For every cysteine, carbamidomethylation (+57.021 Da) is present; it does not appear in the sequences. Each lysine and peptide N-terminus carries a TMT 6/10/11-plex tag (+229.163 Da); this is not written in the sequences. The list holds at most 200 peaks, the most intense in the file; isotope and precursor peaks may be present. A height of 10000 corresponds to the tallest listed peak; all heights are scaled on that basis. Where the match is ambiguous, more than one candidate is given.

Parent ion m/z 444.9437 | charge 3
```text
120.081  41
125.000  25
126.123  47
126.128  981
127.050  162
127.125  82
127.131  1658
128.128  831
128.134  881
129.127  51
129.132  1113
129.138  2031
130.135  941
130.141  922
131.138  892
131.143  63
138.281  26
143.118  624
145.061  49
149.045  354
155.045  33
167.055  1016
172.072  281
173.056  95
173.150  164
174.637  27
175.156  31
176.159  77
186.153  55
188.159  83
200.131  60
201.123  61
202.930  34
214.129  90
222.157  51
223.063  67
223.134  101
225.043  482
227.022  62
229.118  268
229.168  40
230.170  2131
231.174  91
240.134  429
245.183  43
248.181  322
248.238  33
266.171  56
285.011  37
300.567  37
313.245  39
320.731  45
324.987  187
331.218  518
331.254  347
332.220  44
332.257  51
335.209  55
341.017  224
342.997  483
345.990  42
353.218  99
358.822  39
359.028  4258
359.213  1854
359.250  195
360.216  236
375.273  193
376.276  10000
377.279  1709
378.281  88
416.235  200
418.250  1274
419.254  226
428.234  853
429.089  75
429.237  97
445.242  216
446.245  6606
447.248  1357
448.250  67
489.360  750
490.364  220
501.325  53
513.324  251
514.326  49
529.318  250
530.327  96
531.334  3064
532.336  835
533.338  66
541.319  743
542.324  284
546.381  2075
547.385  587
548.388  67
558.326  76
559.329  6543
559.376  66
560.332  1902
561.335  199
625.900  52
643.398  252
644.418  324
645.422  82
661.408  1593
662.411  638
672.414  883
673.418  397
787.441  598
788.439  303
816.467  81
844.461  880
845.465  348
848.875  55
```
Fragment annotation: {"126.123": "reporter ion", "126.128": "reporter ion", "127.125": "reporter ion", "127.131": "reporter ion", "128.128": "reporter ion", "128.134": "reporter ion", "129.127": "reporter ion", "129.132": "reporter ion", "129.138": "reporter ion", "130.135": "reporter ion", "130.141": "reporter ion", "131.138": "reporter ion", "131.143": "reporter ion", "145.061": "int(DG-CO)", "173.056": "int(DG)", "201.123": "int(SL)", "229.118": "int(ID)", "230.170": "tag ion", "231.174": "tag ion isotope", "245.183": "y_2++", "331.218": "a_1", "332.220": "a_1 isotope", "359.213": "b_1", "359.250": "y_1-NH3", "360.216": "b_1 isotope", "376.276": "y_1", "377.279": "y_1 isotope", "378.281": "y_1 2nd isotope", "418.250": "a_2", "419.254": "a_2 isotope", "428.234": "b_2-H2O", "429.237": "int(SLID)", "489.360": "y_2", "490.364": "y_2 isotope", "531.334": "a_3", "532.336": "a_3 isotope", "533.338": "a_3 2nd isotope", "541.319": "b_3-H2O", "542.324": "b_3-H2O isotope", "546.381": "y_3", "547.385": "y_3 isotope", "548.388": "y_3 2nd isotope", "559.329": "b_3", "560.332": "b_3 isotope", "561.335": "b_3 2nd isotope", "643.398": "y_4-H2O", "644.418": "a_4", "645.422": "a_4 isotope", "661.408": "y_4", "662.411": "y_4 isotope", "672.414": "b_4", "673.418": "b_4 isotope", "787.441": "b_5", "788.439": "b_5 isotope", "816.467": "a_6", "844.461": "b_6", "845.465": "b_6 isotope"}
Ranking:
1. ESLIDGIK, uncertain
2. ESILDGLK, uncertain
Observed mass: 1331.809 Da

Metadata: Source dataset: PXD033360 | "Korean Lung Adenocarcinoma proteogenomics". The sample analysed here came from Homo sapiens. Sample conditions: material: lung tissue; clinical group: never-smoker lung adenocarcinoma without EGFR or ALK alteration; extract: tryptic peptides, high-pH reversed-phase fraction, global proteome; fraction: 19. Protein digestion was performed with trypsin. Spectra were recorded on Q Exactive using HCD fragmentation.